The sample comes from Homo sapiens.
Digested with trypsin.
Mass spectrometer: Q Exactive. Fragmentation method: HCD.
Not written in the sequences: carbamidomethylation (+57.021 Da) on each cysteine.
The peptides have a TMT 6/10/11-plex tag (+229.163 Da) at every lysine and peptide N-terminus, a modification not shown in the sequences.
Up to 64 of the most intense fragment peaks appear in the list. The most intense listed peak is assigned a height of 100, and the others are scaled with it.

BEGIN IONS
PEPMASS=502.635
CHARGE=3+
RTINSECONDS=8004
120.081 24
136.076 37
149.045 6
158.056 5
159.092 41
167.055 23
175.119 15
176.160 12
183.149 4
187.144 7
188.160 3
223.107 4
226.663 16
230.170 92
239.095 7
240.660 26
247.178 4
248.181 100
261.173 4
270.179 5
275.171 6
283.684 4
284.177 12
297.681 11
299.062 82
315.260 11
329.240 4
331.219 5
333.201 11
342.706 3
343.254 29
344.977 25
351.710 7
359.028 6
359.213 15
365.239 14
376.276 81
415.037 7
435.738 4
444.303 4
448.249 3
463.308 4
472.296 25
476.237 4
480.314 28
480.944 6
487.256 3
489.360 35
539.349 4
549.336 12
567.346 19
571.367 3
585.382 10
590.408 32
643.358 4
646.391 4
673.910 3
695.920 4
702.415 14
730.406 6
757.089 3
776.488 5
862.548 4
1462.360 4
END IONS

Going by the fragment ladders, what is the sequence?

The precursor is at m/z 502.635, its charge is 3+, and its neutral mass is 1504.883 Da.

y ladder (C-terminus first), start = water + proton (19.018):
y1 376.276: +357.258 = K(+229.16)
y2 489.360: +113.084 = L/I
y3 590.408: +101.048 = T
y4 776.488: +186.080 = W
The gap from the last y ion to the whole peptide (MH+) is 729.40, which corresponds to a gap, not read here

For the b series, read from the N-terminus and start from a proton (1.007):
b1 343.254: +342.247 = L/I with the terminal +229.16
b2 480.314: +137.060 = H
b3 567.346: +87.032 = S
b4 730.406: +163.060 = Y

The peptide comes out as LHSYWTLK, calculated mass 1504.881 Da. The steps do not tell L from I, so the letters chosen there are not shown by the ladders.

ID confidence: secure
Peak assignments:
- y1, 376.276
- y2, 489.360
- y3, 590.408
- y4, 776.488
- b1, 343.254
- b2, 480.314
- b2++, 240.660
- b3, 567.346
- b3++, 284.177
- b4, 730.406
- b3-H2O, 549.336
- b3-H2O++, 275.171
- a1, 315.260
- a3, 539.349
- a4, 702.415
- immonium Y, 136.076
- immonium W, 159.092
- whole tag, 230.170